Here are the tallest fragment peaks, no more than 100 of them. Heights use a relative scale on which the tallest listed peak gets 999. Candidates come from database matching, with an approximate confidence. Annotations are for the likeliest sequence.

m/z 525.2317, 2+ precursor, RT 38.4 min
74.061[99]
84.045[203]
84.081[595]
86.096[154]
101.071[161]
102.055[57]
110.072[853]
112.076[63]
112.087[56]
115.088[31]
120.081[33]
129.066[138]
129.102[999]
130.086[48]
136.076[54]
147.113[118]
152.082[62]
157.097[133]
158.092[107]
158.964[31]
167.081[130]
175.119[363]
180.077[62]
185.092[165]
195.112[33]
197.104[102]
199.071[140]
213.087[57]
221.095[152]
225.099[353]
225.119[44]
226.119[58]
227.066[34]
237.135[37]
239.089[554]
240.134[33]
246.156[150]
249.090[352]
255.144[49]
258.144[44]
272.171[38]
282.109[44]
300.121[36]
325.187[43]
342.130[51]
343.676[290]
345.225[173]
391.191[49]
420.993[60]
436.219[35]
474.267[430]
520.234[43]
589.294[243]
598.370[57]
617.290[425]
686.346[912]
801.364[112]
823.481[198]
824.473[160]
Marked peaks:
mz,ion
686.35,y6
474.27,y4
175.12,y1
249.09,b2
343.68,y6^2
589.29,y5
84.05,imm E-18
345.23,y3
185.09,b2-64
221.10,a2
246.16,y2
158.09,y1-17
74.06,imm T
102.06,imm E
112.09,imm R-17
342.13,int(PDE)
300.12,b3-64
Proposed peptide: M[+15.9949]TDPDEVAR
Posterior probability: 0.99
Molecular formula: C41H68N12O18S; Precursor error: -0.6 ppm; Share of listed intensity explained: 37%; Backbone bonds with an ion: 7 of 8; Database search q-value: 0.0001; Stretches of unproven order: M1-T2

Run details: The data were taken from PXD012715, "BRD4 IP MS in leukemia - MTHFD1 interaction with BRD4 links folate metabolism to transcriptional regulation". Organism(s): Homo sapiens. Experimental condition: strain: MV4-11; material: nuclear extract of leukemia cells; treatment: anti-BRD4 pull-down; extract: BRD4 immunopurification, on-bead digest. The sample was digested using trypsin. Tandem mass spectra were obtained on Q Exactive by means of HCD fragmentation.